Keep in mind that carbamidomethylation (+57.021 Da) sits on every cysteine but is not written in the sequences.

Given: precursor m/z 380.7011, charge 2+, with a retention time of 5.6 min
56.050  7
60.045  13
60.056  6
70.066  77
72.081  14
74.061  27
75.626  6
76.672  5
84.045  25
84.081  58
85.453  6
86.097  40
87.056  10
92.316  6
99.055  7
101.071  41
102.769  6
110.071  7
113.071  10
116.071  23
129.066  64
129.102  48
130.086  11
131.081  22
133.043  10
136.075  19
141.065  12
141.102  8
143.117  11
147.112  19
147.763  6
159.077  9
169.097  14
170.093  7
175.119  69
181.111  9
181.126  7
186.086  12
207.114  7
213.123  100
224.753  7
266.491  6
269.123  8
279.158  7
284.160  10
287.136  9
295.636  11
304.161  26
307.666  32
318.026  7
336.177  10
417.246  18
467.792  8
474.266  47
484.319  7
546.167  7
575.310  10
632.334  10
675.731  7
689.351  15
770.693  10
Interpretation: AGGTGLER (99%)
Elemental formula: C30H53N11O12
Monoisotopic mass: 759.3875 Da
Precursor mass error: +0.2 ppm
Intensity explained: 42%
Bonds covered: 7 of 7
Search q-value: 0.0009
Source protein: Filamin-C (Flnc, Q8VHX6)
Observed mass: 759.388 Da
Order not fixed by the main ion series: none
Assigned peaks: 74.061 -> imm(T), 84.045 -> imm(E-H2O), 86.097 -> imm(L/I), 101.071 -> a(2), 129.066 -> b(2), 175.119 -> y(1), 186.086 -> b(3), 269.123 -> b(4)-H2O, 279.158 -> y(5)-H2O(2+), 287.136 -> b(4), 304.161 -> y(2), 307.666 -> y(6)-H2O(2+), 336.177 -> y(7)-H2O(2+), 417.246 -> y(3), 474.266 -> y(4), 575.310 -> y(5), 632.334 -> y(6), 689.351 -> y(7)

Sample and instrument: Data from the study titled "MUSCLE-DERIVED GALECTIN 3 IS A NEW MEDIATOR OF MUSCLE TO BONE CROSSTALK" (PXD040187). Sampled organism(s): Mus musculus. Enzyme used for proteolysis: trypsin. Run on Q Exactive.